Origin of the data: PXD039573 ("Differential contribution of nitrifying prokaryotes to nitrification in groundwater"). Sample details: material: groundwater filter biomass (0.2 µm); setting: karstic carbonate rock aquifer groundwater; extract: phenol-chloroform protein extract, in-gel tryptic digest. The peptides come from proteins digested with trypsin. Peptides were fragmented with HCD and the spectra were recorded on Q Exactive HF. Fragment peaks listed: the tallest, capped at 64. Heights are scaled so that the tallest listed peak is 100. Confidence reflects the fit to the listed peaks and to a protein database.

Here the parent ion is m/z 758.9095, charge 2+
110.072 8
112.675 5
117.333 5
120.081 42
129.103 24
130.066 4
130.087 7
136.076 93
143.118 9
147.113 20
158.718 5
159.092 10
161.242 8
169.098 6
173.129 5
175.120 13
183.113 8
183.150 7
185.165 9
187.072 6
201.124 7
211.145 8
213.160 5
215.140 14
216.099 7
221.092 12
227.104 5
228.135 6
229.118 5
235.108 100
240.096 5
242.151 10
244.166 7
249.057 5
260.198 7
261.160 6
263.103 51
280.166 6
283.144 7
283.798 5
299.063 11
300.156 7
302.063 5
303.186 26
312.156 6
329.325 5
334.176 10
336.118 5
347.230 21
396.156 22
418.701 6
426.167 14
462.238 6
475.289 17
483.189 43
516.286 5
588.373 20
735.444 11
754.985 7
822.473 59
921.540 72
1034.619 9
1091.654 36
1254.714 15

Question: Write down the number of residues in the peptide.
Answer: 13 residues in total.

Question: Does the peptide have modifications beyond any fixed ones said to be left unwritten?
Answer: None.

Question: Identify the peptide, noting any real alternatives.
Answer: DFYGIVSFLQSLK (0.99)

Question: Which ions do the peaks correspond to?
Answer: imm F = 120.081, y1-18 = 129.103, y1-17 = 130.087, imm Y = 136.076, y1 = 147.113, internal SL-28 = 173.129, internal SL-18 = 183.113, internal IV-28 = 185.165, internal SL = 201.124, internal IV = 213.160, internal QS = 216.099, internal YG = 221.092, a2 = 235.108, internal LQ = 242.151, y2 = 260.198, internal FL = 261.160, b2 = 263.103, internal YGI = 334.176, y3 = 347.230, b3 = 426.167, y4 = 475.289, b4 = 483.189, y5 = 588.373, y6 = 735.444, y7 = 822.473, y8 = 921.540, y9 = 1034.619, y10 = 1091.654, y11 = 1254.714

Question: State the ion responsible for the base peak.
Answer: m/z 235.108, ion a2, the first 2 residues (DF), charge 1+, minus CO.

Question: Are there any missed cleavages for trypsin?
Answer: Missed cleavages: none.

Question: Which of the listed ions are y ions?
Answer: y1, y2, y3, y4, y5, y6, y7, y8, y9, y10 and y11.

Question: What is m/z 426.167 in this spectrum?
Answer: m/z 426.167 is assigned as b3, that is, the first 3 residues (DFY), charge 1+.